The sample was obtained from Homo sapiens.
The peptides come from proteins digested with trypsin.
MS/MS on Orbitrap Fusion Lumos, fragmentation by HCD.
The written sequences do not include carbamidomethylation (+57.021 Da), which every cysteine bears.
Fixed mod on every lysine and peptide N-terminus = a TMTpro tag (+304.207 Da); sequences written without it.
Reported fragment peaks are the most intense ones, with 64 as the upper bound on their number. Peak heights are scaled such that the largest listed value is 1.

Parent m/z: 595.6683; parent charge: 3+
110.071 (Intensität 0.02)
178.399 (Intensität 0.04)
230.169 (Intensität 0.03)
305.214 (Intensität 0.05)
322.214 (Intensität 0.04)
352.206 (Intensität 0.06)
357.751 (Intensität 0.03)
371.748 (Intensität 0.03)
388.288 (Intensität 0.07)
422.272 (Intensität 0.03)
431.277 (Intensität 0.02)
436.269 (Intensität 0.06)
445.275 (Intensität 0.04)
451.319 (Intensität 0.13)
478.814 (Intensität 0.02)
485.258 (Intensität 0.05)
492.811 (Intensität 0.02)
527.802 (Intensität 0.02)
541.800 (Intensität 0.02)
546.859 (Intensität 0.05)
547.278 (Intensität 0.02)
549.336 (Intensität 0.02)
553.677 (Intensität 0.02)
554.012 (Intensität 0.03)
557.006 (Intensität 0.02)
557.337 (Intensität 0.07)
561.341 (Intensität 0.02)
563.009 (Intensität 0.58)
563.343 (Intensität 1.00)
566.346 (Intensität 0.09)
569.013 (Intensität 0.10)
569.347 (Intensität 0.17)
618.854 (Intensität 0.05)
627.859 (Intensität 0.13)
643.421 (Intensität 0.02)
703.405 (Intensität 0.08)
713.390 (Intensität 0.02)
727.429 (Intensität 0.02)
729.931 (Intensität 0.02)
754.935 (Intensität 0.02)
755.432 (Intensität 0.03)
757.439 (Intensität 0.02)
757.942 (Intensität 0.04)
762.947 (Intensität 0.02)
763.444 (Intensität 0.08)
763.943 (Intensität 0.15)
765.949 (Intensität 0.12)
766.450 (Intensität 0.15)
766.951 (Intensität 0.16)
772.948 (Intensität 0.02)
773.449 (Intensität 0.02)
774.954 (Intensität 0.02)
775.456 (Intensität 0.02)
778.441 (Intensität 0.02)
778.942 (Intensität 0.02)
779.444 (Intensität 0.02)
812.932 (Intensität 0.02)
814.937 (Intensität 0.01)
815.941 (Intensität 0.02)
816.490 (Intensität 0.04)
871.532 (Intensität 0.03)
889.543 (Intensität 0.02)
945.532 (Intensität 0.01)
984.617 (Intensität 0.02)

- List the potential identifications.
  RLS[+79.9663]VEIHDK [99%]

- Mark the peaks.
  imm(H) 110.07, cleaved tag 305.21, b3-H3PO4++ 322.21, y3++ 352.21, b4-H3PO4++ 371.75, b5-H3PO4++ 436.27, y1+ 451.32, b5++ 485.26, b6-H3PO4++ 492.81, b6++ 541.80, b7-H3PO4++ 561.34, p-H3PO4+++ 563.01, p-H3PO4+++ M+1 563.34, y2+ 566.35, b8-H3PO4++ 618.85, b3-H3PO4+ 643.42, y3+ 703.41, y4+ 816.49, b5-H3PO4+ 871.53, y5+ 945.53, b6-H3PO4+ 984.62